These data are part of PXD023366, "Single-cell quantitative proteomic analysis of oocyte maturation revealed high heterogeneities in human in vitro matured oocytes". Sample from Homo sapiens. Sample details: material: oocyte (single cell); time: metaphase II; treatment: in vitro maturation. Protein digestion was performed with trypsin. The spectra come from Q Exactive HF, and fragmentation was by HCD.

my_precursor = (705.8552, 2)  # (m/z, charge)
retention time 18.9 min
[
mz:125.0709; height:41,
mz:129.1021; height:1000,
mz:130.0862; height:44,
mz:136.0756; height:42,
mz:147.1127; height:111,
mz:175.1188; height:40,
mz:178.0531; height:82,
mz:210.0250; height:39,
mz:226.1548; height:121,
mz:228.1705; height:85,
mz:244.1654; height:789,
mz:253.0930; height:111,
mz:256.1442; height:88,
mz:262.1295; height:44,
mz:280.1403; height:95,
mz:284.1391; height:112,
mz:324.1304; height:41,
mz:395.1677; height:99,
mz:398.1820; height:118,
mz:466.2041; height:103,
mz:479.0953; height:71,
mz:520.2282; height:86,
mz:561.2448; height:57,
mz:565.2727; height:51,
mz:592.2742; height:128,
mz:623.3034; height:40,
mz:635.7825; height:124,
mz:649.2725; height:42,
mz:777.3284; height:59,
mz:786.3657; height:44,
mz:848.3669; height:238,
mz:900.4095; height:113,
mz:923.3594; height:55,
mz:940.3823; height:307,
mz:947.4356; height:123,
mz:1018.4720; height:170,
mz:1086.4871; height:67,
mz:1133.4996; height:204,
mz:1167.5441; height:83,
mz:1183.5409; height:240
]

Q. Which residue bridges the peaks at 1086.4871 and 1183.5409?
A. Gap of 97.0538 observed, consistent with residue mass 97.0528 for proline (P).

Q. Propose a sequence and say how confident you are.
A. VKPWNYTYDPK
P(correct): 0.99
Also possible: none

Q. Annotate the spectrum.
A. 129.1021 -> y1-H2O, 130.0862 -> y1-NH3, 136.0756 -> immonium Y, 147.1127 -> y1, 226.1548 -> y2-H2O, 228.1705 -> b2, 244.1654 -> y2, 398.1820 -> internal PWN, 561.2448 -> internal PWNY, 592.2742 -> y9 2+, 623.3034 -> y5, 786.3657 -> y6, 900.4095 -> y7, 1086.4871 -> y8, 1167.5441 -> b9, 1183.5409 -> y9

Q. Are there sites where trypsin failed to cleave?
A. There are none.